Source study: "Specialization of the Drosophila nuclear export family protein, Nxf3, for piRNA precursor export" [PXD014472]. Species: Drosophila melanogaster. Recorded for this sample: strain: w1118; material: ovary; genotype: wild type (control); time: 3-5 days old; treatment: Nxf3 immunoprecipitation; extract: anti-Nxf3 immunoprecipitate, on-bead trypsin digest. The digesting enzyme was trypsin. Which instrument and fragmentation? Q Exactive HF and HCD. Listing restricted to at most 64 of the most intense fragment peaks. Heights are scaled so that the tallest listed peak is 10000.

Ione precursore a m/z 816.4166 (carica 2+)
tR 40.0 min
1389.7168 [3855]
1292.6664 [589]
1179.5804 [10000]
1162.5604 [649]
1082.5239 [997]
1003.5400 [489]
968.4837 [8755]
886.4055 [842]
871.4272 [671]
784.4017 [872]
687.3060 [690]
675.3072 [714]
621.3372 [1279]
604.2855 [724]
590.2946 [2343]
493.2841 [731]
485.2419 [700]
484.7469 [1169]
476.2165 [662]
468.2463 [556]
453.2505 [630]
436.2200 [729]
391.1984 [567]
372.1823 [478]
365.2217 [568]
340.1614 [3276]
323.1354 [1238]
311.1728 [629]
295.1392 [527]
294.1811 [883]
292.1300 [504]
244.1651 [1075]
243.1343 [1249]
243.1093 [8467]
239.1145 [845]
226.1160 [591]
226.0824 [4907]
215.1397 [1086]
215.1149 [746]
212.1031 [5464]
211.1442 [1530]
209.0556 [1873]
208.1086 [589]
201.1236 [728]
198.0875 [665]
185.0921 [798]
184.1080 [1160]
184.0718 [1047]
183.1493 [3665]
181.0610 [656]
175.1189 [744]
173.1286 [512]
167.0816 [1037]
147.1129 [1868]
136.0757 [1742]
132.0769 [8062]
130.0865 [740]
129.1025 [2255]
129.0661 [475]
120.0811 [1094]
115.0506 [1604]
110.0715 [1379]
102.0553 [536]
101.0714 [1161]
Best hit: NQPLPNPSYQQAFK (99%)
Mods: none
Calculated mass: 1630.8104 Da
Explained intensity: 73%
Bond coverage: 12 of 13
From protein: EG:8D8.1 protein (fs(1)N, O76904)
Protein's organism: Drosophila melanogaster
Order not fixed by the main ion series: N1-Q2
Peak assignments:
1389.7168 [3855] y12
1292.6664 [589] y11
1179.5804 [10000] y10
1162.5604 [649] y10-NH3
1082.5239 [997] y9
1003.5400 [489] ?
968.4837 [8755] y8
886.4055 [842] ?
871.4272 [671] y7
784.4017 [872] y6
687.3060 [690] int. PNPSYQ
675.3072 [714] int. PSYQQA
621.3372 [1279] y5
604.2855 [724] ?
590.2946 [2343] y10²⁺
493.2841 [731] y4
485.2419 [700] ?
484.7469 [1169] y8²⁺
476.2165 [662] int. PSYQ
468.2463 [556] ?
453.2505 [630] b4
436.2200 [729] y7²⁺
391.1984 [567] ?
372.1823 [478] ?
365.2217 [568] y3
340.1614 [3276] b3
323.1354 [1238] b3-NH3
311.1728 [629] ?
295.1392 [527] ?
294.1811 [883] y2
292.1300 [504] int. YQ
244.1651 [1075] ?
243.1343 [1249] ?
243.1093 [8467] b2
239.1145 [845] ?
226.1160 [591] ?
226.0824 [4907] b2-NH3
215.1397 [1086] ?
215.1149 [746] a2
212.1031 [5464] int. PN
211.1442 [1530] int. PL
209.0556 [1873] ?
208.1086 [589] ?
201.1236 [728] ?
198.0875 [665] ?
185.0921 [798] int. PS
184.1080 [1160] int. PN-CO
184.0718 [1047] ?
183.1493 [3665] int. PL-CO
181.0610 [656] ?
175.1189 [744] ?
173.1286 [512] ?
167.0816 [1037] int. PS-H2O
147.1129 [1868] y1
136.0757 [1742] Imm-Y
132.0769 [8062] ?
130.0865 [740] y1-NH3
129.1025 [2255] y1-H2O
129.0661 [475] ?
120.0811 [1094] Imm-F
115.0506 [1604] ?
110.0715 [1379] ?
102.0553 [536] ?
101.0714 [1161] Imm-Q